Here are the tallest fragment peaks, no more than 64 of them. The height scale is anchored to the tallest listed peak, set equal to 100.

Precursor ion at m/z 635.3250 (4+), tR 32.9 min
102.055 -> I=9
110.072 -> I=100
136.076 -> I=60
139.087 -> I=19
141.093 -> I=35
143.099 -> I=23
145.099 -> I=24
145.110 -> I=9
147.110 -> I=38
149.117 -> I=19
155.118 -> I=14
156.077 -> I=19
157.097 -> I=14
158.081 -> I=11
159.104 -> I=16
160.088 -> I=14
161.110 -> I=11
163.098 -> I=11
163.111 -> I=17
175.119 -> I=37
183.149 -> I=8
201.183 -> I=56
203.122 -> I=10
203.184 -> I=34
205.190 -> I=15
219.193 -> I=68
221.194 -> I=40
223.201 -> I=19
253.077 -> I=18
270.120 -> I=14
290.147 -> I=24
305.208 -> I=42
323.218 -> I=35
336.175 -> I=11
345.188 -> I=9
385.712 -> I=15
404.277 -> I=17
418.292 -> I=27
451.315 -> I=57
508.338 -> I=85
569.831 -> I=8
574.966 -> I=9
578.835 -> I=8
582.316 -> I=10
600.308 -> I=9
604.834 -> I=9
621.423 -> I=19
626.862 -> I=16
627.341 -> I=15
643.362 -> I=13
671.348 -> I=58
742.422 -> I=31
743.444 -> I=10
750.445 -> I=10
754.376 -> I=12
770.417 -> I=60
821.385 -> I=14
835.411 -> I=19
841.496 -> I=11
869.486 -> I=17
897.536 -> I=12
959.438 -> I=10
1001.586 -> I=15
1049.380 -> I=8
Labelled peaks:
Imm-H	110.072
y2+	508.338
Imm-Y	136.076
b8+	770.417
b7+	671.348
y1+	451.315
a8+	742.422
y11++	835.411
y3+	621.423
b9+	869.486
b8++	385.712
b15++	821.385
y5+	897.536
b7++	336.175
b17++	959.438
b6+	600.308
b3+	345.188
Imm-E	102.055
Candidates:
1. TSRPGTAVVYDNDHQFEIGK(itraq8): 90%
Elemental formula: C104[13C]7H172N31[15N]O36
Intensity explained: 39%
Bonds covered: 9 of 19
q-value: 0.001
Source protein: transketolase (C7M84_021151, A0A423SA92)
Residues: 477-496
Species: Penaeus vannamei
Precursor neutral mass: 2537.271 Da

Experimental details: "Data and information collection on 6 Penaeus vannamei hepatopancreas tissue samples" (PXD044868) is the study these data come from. The sample was prepared from Penaeus vannamei. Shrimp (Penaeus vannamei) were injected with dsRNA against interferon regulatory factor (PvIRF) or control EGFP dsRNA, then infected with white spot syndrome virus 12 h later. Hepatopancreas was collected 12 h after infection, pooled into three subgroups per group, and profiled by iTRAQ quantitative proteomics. Conditions of this sample: material: hepatopancreas; treatment: white spot syndrome virus infection; time: 12 h post infection. Protease used: trypsin. Instrument used: Q Exactive HF.